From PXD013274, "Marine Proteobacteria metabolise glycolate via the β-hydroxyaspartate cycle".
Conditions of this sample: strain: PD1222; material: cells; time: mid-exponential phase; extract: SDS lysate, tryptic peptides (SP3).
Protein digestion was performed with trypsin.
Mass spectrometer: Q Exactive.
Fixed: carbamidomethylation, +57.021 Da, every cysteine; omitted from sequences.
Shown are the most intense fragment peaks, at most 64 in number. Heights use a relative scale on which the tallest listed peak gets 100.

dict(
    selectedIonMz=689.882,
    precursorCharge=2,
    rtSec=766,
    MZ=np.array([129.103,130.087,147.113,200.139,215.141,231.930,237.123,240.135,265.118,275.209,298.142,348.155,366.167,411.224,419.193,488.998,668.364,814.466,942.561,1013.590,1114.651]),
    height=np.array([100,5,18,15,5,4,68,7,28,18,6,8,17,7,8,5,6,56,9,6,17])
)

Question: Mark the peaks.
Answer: y1 +K (147.113) | y2 +K (275.209) | y7 (814.466) | y8 +K (942.561) | y9 +A (1013.590) | y10 +T (1114.651) | b2 +TY (265.118) | b3 +T (366.167) | y1-H2O (129.103) | y1-NH3 (130.087) | b3-H2O (348.155) | b4-H2O (419.193) | a2 (237.123) | AK internal (200.139) | PAE internal (298.142) | PAEI internal (411.224) | PAEIEK internal (668.364)

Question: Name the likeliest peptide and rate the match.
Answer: TYTAKPAEIEKK
Probability: 99%
Alternative assignments: none

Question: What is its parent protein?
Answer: Large ribosomal subunit protein uL13 (rplM, A1B6A9), residues 3 to 14.

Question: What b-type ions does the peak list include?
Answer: b2 and b3.

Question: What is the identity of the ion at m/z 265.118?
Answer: That peak, m/z 265.118, is b2: the first 2 residues (TY), charge 1+.

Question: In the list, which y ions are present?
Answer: y1, y2, y7, y8, y9 and y10.